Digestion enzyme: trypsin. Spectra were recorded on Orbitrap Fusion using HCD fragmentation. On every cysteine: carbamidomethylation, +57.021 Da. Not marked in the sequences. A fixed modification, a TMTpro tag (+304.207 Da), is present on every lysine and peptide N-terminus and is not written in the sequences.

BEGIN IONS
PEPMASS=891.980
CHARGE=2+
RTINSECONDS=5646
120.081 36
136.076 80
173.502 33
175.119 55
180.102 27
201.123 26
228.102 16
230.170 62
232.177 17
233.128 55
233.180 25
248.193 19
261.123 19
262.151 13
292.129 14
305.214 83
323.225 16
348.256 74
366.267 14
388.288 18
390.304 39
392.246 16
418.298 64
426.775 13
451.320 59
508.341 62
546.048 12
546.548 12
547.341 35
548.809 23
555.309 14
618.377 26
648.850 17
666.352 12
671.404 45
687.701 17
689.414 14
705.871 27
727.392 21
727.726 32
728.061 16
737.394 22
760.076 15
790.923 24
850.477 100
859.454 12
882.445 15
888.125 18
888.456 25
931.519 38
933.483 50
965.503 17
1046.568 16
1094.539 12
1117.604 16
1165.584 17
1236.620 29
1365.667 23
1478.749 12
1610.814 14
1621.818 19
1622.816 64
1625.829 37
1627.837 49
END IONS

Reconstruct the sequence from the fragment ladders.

Precursor m/z = 891.980, charge = 2+, neutral mass = 1781.945 Da.

Starting from water plus a proton (19.018), the y series reads from the C-terminus:
y1 175.119: +156.101 = R
y2 262.151: +87.032 = S
y(n) 666.352: +404.201 = a stretch that the mass alone does not identify
y(n) 737.394: +71.042 = A
y(n) 850.477: +113.083 = L/I
y(n) 965.503: +115.026 = D
y(n) 1094.539: +129.036 = E
y(n) 1165.584: +71.045 = A
y(n) 1236.620: +71.036 = A
y(n) 1365.667: +129.047 = E
Subtract the last y ion from the whole peptide (MH+): 417.29 = L/I with the terminal +304.21

b ions, from the N-terminus, starting at a proton (1.007):
b1 418.298: +417.291 = L/I with the terminal +304.21
b2 547.341: +129.043 = E
b3 618.377: +71.036 = A
b4 689.414: +71.037 = A
b6 933.483: +244.069 = possibly D + E, or M(+15.99) + P
b7 1046.568: +113.085 = L/I
b8 1117.604: +71.036 = A

Together the steps give LEAAEDLA[404.201]SR, with each open stretch written as its mass. L stands for leucine or isoleucine, which have the same mass.

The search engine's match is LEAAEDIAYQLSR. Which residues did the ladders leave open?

404.201: YQL, 404.206 by calculation
The peptide's calculated mass is 1781.948 Da.

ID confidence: 0.99
Interpreted peaks:
ion	m/z
immonium Y	136.076
y1	175.119
y2	262.151
whole tag	305.214
a1	390.304
b1	418.298
b2	547.341
b3	618.377
y5	666.352
b4-H2O	671.404
b4	689.414
y6	737.394
y7	850.477
b6	933.483
y8	965.503
b7	1046.568
y9	1094.539
b8	1117.604
y10	1165.584
y11	1236.620
y12	1365.667